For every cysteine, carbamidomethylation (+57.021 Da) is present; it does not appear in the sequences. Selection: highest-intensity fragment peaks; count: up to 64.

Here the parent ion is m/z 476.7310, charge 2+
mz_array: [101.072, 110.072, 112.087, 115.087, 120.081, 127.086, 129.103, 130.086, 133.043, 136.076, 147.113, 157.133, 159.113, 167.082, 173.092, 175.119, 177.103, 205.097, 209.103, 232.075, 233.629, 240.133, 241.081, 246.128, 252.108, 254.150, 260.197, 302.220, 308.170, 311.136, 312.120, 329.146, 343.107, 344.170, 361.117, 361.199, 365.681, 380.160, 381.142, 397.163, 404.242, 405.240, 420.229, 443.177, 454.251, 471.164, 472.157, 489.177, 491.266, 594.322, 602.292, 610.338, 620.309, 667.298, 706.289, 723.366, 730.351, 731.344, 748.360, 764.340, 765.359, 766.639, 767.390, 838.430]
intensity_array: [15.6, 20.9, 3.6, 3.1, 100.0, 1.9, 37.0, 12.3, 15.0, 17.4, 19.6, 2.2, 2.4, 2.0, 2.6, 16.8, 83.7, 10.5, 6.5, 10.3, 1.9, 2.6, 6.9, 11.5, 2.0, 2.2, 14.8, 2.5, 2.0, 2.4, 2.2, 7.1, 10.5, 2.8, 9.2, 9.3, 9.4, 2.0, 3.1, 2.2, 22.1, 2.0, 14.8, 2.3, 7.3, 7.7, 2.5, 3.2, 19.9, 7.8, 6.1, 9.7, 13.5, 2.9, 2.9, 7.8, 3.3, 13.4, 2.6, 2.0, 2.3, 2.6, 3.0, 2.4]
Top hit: GFQEACIK
Assignment confidence: 99%
Close rivals: none close
Theoretical neutral mass: 951.4484 Da; Species: Neurospora crassa; Precursor neutral mass: 951.447 Da; Order not shown by the fragments: G1-F2
Peak identities:
101.072 → Imm-Q
120.081 → Imm-F
129.103 → y1-H2O
130.086 → y1-NH3
133.043 → Imm-C(cam)
147.113 → y1
177.103 → a2
205.097 → b2
232.075 → internal AC
260.197 → y2
311.136 → internal QEA-H2O
329.146 → internal QEA
343.107 → internal EAC-H2O
361.117 → internal EAC
365.681 → y6-H2O++
420.229 → y3
489.177 → internal QEAC
491.266 → y4
602.292 → y5-H2O
620.309 → y5
730.351 → y6-H2O
731.344 → y6-NH3
748.360 → y6

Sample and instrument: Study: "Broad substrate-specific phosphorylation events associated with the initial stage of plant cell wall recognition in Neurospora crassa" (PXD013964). The sample is from Neurospora crassa. Sample details: strain: FGSC 2489; genotype: wild type; medium: Vogel's salts, pre-grown on 2% sucrose; treatment: D-galacturonic acid + L-rhamnose; dose: 1 mM each; time: 2 minute. The digesting enzyme was trypsin. MS used: Q Exactive.